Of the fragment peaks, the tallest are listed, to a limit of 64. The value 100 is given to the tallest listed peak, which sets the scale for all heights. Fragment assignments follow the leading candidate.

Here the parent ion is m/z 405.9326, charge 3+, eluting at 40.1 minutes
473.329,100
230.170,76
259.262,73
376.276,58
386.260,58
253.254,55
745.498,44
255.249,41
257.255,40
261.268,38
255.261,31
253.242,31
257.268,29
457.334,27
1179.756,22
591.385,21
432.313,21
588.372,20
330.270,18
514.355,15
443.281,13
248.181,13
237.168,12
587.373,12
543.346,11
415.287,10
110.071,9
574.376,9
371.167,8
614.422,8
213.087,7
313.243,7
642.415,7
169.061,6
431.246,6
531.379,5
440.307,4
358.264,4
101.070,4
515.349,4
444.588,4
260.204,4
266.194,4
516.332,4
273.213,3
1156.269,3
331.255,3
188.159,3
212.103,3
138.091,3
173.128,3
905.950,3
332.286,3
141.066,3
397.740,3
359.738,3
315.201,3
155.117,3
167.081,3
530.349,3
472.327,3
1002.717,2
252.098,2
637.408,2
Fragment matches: 376.276 (y1+ +K[+229.1629]), 473.329 (y2+ +P), 237.168 (y2++), 574.376 (y3+ +T), 457.334 (b2+ +VK[+229.1629]), 514.355 (b3+ +G), 642.415 (b4+ +Q), 358.264 (y1-H2O+), 440.307 (b2-NH3+), 614.422 (a4+), 543.346 (int. K[+229.1629]GQ), 101.070 (immonium Q), 230.170 (tag ion)
Proposed sequence: VK[+229.1629]GQTPK[+229.1629]
Certainty: strong, 95%
Elemental formula: C49[13C]8H100N12[15N]2O14
Theoretical neutral mass: 1214.7753 Da
Error: +0.6 ppm
Intensity explained: 32%
Bonds covered: 5 of 6
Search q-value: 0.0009

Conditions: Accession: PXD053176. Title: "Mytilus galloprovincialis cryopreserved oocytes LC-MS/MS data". Taxonomy: Mytilus galloprovincialis. Experimental condition: material: oocytes; multiplexed conditions: seawater control, DMSO 1.5 M, ethylene glycol 1.5 M, each cryoprotectant with flash freezing or monitored slow freezing; fraction: 5. For digestion, trypsin was used. MS instrument: LTQ Orbitrap Elite.